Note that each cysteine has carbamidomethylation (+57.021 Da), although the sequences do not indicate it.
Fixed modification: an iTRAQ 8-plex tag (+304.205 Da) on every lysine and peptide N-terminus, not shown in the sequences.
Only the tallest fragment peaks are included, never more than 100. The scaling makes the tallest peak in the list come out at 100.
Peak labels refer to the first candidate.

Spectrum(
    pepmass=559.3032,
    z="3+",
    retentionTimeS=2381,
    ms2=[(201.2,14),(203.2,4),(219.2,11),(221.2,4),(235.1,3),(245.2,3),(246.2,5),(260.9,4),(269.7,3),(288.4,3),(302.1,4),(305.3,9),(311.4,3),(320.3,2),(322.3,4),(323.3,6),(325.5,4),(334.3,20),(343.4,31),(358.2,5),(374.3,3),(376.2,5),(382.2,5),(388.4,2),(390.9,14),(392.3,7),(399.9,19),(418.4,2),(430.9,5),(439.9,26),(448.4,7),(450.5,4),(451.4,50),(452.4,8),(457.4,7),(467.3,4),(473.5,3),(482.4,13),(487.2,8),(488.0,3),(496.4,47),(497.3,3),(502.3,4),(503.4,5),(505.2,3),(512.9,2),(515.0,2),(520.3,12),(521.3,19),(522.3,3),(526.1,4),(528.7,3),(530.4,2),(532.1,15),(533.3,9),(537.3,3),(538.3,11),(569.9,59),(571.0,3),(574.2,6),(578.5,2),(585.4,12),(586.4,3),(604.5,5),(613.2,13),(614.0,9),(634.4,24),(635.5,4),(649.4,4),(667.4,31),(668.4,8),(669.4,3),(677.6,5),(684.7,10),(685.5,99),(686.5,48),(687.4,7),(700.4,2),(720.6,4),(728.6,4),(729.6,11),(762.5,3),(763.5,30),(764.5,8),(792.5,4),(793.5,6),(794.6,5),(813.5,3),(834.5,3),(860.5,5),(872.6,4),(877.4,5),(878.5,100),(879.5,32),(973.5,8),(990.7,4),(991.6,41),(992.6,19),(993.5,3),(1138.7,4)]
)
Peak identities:
* 878.5 = b(5)
* 685.5 = y(3)
* 569.9 = b(7)++
* 451.4 = y(1)
* 686.5 = y(3) isotope
* 496.4 = b(6)++
* 991.6 = b(6)
* 879.5 = b(5) isotope
* 667.4 = y(3)-H2O
* 343.4 = y(3)++
* 763.5 = b(4)
* 439.9 = b(5)++
* 634.4 = b(3)
* 399.9 = y(4)++
* 521.3 = b(2)
* 992.6 = b(6) isotope
* 390.9 = y(4)-H2O++
* 613.2 = b(8)++
* 538.3 = y(2)
* 973.5 = b(6)-H2O
* 452.4 = y(1) isotope
* 764.5 = b(4) isotope
* 392.3 = b(1)
* 457.4 = y(5)++
* 860.5 = b(5)-H2O
* 635.5 = b(3) isotope
* 522.3 = b(2) isotope
* 578.5 = y(7)++
Match: SELEDIM(+15.99)SK, confident, 99%
Chemical formula: C57[13C]14H122N16[15N]2O25S
Mass error: -4.9 ppm
Intensity explained: 67%
Cleavages seen: 8 of 8
Measured neutral mass: 1674.888 Da
Residues the ladder does not order: none

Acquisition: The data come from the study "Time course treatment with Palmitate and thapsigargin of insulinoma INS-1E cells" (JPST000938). The analysed material came from Rattus rattus. Recorded for this sample: material: INS-1E insulinoma cells; strain: INS-1E. The protease used was trypsin. Fragment spectra were generated by CID and measured on LTQ Orbitrap Velos. MS2 resolution: low (0.5 m/z tolerance).